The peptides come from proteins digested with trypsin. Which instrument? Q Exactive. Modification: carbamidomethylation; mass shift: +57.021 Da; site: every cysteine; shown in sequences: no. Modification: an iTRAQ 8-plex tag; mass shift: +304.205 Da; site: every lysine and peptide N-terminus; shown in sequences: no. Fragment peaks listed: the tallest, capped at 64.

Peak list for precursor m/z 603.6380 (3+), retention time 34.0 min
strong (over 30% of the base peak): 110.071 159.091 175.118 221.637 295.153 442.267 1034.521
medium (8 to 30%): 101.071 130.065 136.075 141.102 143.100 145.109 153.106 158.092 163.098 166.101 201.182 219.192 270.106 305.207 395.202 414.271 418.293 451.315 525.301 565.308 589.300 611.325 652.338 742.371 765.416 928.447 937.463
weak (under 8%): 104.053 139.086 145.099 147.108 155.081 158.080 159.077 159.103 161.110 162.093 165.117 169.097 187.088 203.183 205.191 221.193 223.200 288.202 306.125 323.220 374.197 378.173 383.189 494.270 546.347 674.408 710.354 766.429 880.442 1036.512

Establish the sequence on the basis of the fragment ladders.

For precursor m/z 603.6380 and charge 3+: neutral mass 1807.892 Da.

In the y series, reading runs from the C-terminus and begins at water plus a proton (19.018):
y1 175.118: +156.100 = R
y3 395.202: +220.084 = maybe G + Y; order not shown
y4 494.270: +99.068 = V
y5 565.308: +71.038 = A
y6 652.338: +87.030 = S
y7 765.416: +113.078 = L/I
y8 880.442: +115.026 = D
y9 937.463: +57.021 = G
y10 1034.521: +97.058 = P
Going from the last y ion to the whole peptide (MH+): 774.38 = an unresolved gap

From a start of one proton (1.007), the b ions read from the N-terminal end:
b1 442.267: +441.260 = H with the terminal +304.21
b2 589.300: +147.033 = M(+15.99)

b 589.300 plus y 1034.521 differs from the neutral mass plus two protons by 186.09 = W

Combined: HM(ox)WPGDLSAV{220.084}R. These steps give only the mass of each gap. L stands for leucine or isoleucine, which have the same mass.

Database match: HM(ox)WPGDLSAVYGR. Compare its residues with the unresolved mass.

Gap 220.084 -> YG (220.085)
Its calculated mass is 1807.898 Da, and the precursor gives 1807.892.

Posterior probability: 99%
Ion assignments: 104.05 is imm(M), 110.07 is imm(H), 136.08 is imm(Y), 155.08 is internal PG, 158.09 is y1-17, 159.09 is imm(W), 175.12 is y1, 221.64 is b1(2+), 270.11 is internal PGD, 295.15 is b2(2+), 305.21 is tag ion, 378.17 is y3-17, 383.19 is internal PGDL, 395.20 is y3, 414.27 is a1, 442.27 is b1, 494.27 is y4, 525.30 is b2-64, 565.31 is y5, 589.30 is b2, 652.34 is y6, 765.42 is y7, 880.44 is y8, 937.46 is y9, 1034.52 is y10